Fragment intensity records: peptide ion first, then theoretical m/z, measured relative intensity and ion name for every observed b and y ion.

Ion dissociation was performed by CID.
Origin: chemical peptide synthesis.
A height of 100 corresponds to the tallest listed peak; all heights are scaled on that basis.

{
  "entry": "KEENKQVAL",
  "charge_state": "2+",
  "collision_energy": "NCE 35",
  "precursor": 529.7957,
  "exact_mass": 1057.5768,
  "mz_array": [464.248, 428.730, 930.489, 856.452, 629.325, 801.446, 672.404, 203.139, 387.187, 757.384, 501.230, 258.145, 379.196, 558.361, 430.266, 302.207, 927.489, 465.748, 315.166, 401.227, 251.119],
  "intensity_array": [100, 74, 45, 36, 32, 25, 22, 19, 19, 17, 15, 9, 8, 7, 7, 6, 4, 4, 4, 1, 1],
  "annotation": ["b8²⁺", "b7²⁺", "y8", "b7", "b5", "y7", "y6", "y2", "b3", "b6", "b4", "b2", "b6²⁺", "y5", "y4", "y3", "b8", "y8²⁺", "b5²⁺", "y7²⁺", "b4²⁺"]
}

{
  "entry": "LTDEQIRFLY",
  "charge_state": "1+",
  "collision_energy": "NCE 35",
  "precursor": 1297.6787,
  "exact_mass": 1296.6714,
  "mz_array": [968.520, 839.477, 1116.605, 856.452, 1083.547, 1003.521, 711.419, 598.335, 700.351, 587.267, 1184.595, 459.209, 442.234],
  "intensity_array": [100, 20, 13, 12, 8, 5, 4, 3, 2, 2, 1, 1, 1],
  "annotation": ["y7", "y6", "b9", "b7", "y8", "b8", "y5", "y4", "b6", "b5", "y9", "b4", "y3"]
}

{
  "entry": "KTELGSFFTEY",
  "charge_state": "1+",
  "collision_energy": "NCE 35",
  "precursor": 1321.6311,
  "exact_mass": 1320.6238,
  "mz_array": [1140.557, 910.467, 1011.515, 763.398, 963.446, 616.330, 1193.536, 1092.488, 529.298, 472.277, 559.240, 706.308, 850.362, 793.340, 412.171],
  "intensity_array": [100, 40, 30, 22, 11, 7, 4, 4, 4, 3, 2, 2, 1, 1, 1],
  "annotation": ["b10", "b8", "b9", "b7", "y8", "b6", "y10", "y9", "b5", "b4", "y4", "y5", "y7", "y6", "y3"]
}

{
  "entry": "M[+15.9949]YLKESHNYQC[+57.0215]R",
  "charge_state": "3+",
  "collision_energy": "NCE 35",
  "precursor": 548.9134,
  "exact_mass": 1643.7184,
  "mz_array": [482.706, 667.817, 740.314, 626.271, 510.234, 611.275, 463.208, 439.190, 681.328, 424.190, 453.213, 749.349, 311.106, 591.766, 370.661, 335.150, 768.360, 964.405, 905.419, 877.373, 1093.448, 175.119, 655.795, 735.811, 384.683, 552.285, 313.639, 341.167, 1019.461, 232.108, 1182.525, 1221.543, 168.078, 1334.627, 1310.583],
  "intensity_array": [100, 96, 73, 51, 46, 39, 30, 28, 28, 23, 22, 21, 13, 8, 7, 7, 6, 5, 4, 2, 2, 2, 2, 2, 2, 2, 1, 1, 1, 1, 1, 1, 1, 1, 1],
  "annotation": ["y7²⁺", "y10²⁺", "y5", "y4", "b8²⁺", "y9²⁺", "y3", "y6²⁺", "b5", "b3", "b7²⁺", "y11²⁺", "b2", "b9²⁺", "y5²⁺", "y2", "b6", "y7", "b7", "y6", "y8", "y1", "b10²⁺", "b11²⁺", "b6²⁺", "b4", "y4²⁺", "b5²⁺", "b8", "y3²⁺", "b9", "y9", "y2²⁺", "y10", "b10"]
}

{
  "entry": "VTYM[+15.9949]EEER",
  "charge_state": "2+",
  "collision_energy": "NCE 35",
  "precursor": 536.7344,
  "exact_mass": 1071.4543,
  "mz_array": [436.676, 872.345, 487.200, 709.282, 562.247, 201.123, 304.162, 973.393, 433.204, 511.222, 769.307, 898.350, 175.119, 640.265, 364.187, 355.145, 281.627],
  "intensity_array": [100, 74, 29, 26, 20, 13, 11, 11, 7, 7, 6, 3, 3, 3, 1, 1, 1],
  "annotation": ["y6²⁺", "y6", "y7²⁺", "y5", "y4", "b2", "y2", "y7", "y3", "b4", "b6", "b7", "y1", "b5", "b3", "y5²⁺", "y4²⁺"]
}

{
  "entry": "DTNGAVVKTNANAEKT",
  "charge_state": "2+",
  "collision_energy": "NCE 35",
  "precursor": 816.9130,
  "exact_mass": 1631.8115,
  "mz_array": [759.400, 1075.574, 976.506, 1385.666, 848.411, 1174.643, 708.876, 757.384, 558.252, 657.320, 747.363, 1256.623, 459.183, 886.463, 651.854, 1071.543, 1185.586, 628.815, 1000.506, 562.283, 633.320, 693.336, 248.160, 388.146, 1245.680, 623.344, 448.240, 377.203, 1302.701, 587.825, 538.291, 593.297, 1416.744, 536.275, 488.757, 331.125, 1513.760, 393.211],
  "intensity_array": [100, 99, 82, 63, 51, 49, 25, 25, 25, 23, 20, 17, 15, 15, 14, 13, 13, 11, 11, 11, 9, 9, 8, 7, 6, 6, 6, 6, 6, 5, 2, 2, 1, 1, 1, 1, 1, 1],
  "annotation": ["y15²⁺", "y10", "y9", "b14", "y8", "y11", "y14²⁺", "b15²⁺", "b6", "b7", "y7", "b13", "b5", "b9", "y13²⁺", "b11", "b12", "b13²⁺", "b10", "y5", "y6", "b14²⁺", "y2", "b4", "y12", "y12²⁺", "y4", "y3", "y13", "y11²⁺", "y10²⁺", "b12²⁺", "y14", "b11²⁺", "y9²⁺", "b3", "b15", "b8²⁺"]
}

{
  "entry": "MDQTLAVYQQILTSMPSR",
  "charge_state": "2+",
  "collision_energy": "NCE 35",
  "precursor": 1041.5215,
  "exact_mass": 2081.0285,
  "mz_array": [678.324, 1323.673, 791.408, 577.276, 1404.719, 359.204, 490.244, 1493.778, 1032.551, 1422.741, 1291.635, 1160.609, 1505.767, 904.492, 1723.839, 759.371, 1592.799, 1178.551, 660.302, 922.434, 589.265, 1606.862, 1707.910, 1050.492, 918.488, 476.181, 375.133, 1907.924, 854.459, 516.779, 1820.892, 662.340, 747.393, 976.001],
  "intensity_array": [100, 97, 58, 57, 51, 44, 43, 42, 41, 39, 37, 37, 32, 29, 26, 23, 16, 14, 13, 12, 9, 5, 4, 3, 3, 2, 2, 2, 1, 1, 1, 1, 1, 1],
  "annotation": ["y6", "y11", "y7", "y5", "b12", "y3", "y4", "y13", "y9", "y12", "b11", "y10", "b13", "y8", "b15", "b7", "b14", "b10", "b6", "b8", "b5", "y14", "y15", "b9", "y16²⁺", "b4", "b3", "b17", "y15²⁺", "y9²⁺", "b16", "y11²⁺", "y13²⁺", "y17²⁺"]
}

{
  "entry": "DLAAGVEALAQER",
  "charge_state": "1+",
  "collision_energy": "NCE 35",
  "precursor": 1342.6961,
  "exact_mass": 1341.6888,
  "mz_array": [1227.669, 687.378, 1114.585, 972.511, 1043.548, 727.362, 840.446, 911.483, 503.257, 1168.584, 915.489, 616.341, 656.325, 816.421, 428.214, 527.282, 432.220, 1039.542],
  "intensity_array": [100, 16, 5, 4, 3, 3, 2, 1, 1, 1, 1, 1, 1, 1, 1, 1, 1, 1],
  "annotation": ["y12", "y6", "y11", "y9", "y10", "b8", "b9", "b10", "y4", "b12", "y8", "y5", "b7", "y7", "b5", "b6", "y3", "b11"]
}